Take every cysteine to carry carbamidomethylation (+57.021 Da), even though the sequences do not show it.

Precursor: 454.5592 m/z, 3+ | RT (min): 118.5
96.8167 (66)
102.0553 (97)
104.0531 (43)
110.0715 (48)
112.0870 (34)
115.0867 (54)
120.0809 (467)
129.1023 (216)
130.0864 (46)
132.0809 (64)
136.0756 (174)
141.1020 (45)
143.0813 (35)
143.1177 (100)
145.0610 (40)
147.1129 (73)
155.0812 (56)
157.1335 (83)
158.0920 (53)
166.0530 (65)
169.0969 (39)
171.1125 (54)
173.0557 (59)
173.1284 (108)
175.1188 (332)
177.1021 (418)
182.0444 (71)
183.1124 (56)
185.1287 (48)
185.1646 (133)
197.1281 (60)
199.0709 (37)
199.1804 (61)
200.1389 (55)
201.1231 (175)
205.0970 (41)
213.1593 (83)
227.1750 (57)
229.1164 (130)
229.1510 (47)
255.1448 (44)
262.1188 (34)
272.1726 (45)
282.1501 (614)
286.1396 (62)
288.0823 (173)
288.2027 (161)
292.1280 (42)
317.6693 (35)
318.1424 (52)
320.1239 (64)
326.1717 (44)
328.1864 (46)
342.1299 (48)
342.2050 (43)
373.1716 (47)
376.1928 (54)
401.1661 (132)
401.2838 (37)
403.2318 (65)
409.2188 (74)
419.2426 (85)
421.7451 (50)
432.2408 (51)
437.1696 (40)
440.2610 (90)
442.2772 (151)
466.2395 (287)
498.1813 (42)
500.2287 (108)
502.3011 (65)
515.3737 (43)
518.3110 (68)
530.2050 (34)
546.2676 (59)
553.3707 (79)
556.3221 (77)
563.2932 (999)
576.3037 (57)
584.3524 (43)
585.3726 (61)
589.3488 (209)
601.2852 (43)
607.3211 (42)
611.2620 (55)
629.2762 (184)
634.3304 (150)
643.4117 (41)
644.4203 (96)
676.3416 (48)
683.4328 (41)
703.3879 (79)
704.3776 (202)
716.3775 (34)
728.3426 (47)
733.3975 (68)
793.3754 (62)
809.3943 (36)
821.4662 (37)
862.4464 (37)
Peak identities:
- 175.12: y1
- 409.22: y3
- 466.24: y4
- 563.29: y5
- 282.15: y5^2
- 634.33: y6
- 317.67: y6^2
- 733.40: y7
- 862.45: y8
- 173.06: b2
- 288.08: b3
- 401.17: b4
- 629.28: b6
- 728.34: b7
- 158.09: y1-NH3
- 546.27: y5-NH3
- 716.38: y7-NH3
- 611.26: b6-H2O
- 145.06: a2
- 373.17: a4
- 601.29: a6
- 286.14: internal GDL
- 292.13: internal GYA
- 318.14: internal PGY
- 328.19: internal DLV
- 102.06: imm(E)
- 112.09: imm(R-NH3)
- 136.08: imm(Y)
Match: DGDLVEVAPGYAR [99%]
Molecular formula: C59H92N16O21; Error: -4.8 ppm; Stretches of unproven order: D1-G2, Y11-A12

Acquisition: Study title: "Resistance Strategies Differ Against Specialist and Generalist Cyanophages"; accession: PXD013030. The sample: organism: Synechococcus; treatment: cyanophage infection. The proteins underwent trypsin digestion. Acquisition: HCD on Q Exactive.